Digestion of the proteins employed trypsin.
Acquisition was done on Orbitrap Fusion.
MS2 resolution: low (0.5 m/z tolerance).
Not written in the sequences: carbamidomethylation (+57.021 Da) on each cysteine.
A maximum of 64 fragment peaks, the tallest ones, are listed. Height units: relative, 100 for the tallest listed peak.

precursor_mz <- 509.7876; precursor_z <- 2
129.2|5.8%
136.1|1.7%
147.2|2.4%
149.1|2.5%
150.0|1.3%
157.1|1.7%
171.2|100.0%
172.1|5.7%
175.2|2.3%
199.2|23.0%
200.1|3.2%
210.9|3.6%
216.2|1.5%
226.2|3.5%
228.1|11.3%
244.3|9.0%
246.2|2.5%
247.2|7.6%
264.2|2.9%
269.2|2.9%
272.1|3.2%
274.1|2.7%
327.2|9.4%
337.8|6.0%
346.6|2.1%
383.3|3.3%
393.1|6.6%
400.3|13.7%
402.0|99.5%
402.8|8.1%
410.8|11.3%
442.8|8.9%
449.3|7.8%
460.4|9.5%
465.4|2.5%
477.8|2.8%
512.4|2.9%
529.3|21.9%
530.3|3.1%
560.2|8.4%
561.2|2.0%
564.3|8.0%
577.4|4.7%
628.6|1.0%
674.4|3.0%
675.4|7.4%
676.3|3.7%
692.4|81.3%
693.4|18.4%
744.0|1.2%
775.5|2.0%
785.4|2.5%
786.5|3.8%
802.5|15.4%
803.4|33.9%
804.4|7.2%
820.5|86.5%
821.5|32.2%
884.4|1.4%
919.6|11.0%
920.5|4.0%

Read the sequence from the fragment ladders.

For the precursor at m/z 509.7876 in charge state 2+, the neutral mass is 1017.561 Da.

y series from the C-terminal end, starting value H2O + H+ (19.018):
y1 147.2: +128.2 = K/Q
y2 244.3: +97.1 = P
y3 400.3: +156.0 = R
y4 529.3: +129.0 = E
y5 692.4: +163.1 = Y
y6 820.5: +128.1 = K/Q
y7 919.6: +99.1 = V
Spacing between the final y ion and MH+: 99.0 = V

b ladder, read from the N-terminal end, beginning with a proton (1.007):
b2 199.2: +198.2 = a gap that may be P + T, or V + V (this step gives no order)
b3 327.2: +128.0 = K/Q
b? 775.5: +448.3 = a stretch of undetermined residues
Going from the last b ion to the whole peptide (MH+ minus water): 225.1 = a gap that may be K/Q + P (this step gives no order)

Answer: the peptide is VVQYERPK, with calculated mass 1017.561 Da. The mass differences alone cannot distinguish K from Q.

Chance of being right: 99%
Assignments: 147.2 -> y(1); 244.3 -> y(2); 400.3 -> y(3); 529.3 -> y(4); 692.4 -> y(5); 820.5 -> y(6); 410.8 -> y(6) 2+; 919.6 -> y(7); 460.4 -> y(7) 2+; 199.2 -> b(2); 327.2 -> b(3); 775.5 -> b(6); 129.2 -> y(1)-H2O; 226.2 -> y(2)-H2O; 383.3 -> y(3)-NH3; 512.4 -> y(4)-NH3; 674.4 -> y(5)-H2O; 675.4 -> y(5)-NH3; 802.5 -> y(6)-H2O; 803.4 -> y(6)-NH3; 171.2 -> a(2); 136.1 -> Imm-Y; 530.3 -> y(4) M+1; 676.3 -> y(5)-NH3 M+1; 693.4 -> y(5) M+1; 804.4 -> y(6)-NH3 M+1; 821.5 -> y(6) M+1; 920.5 -> y(7) M+1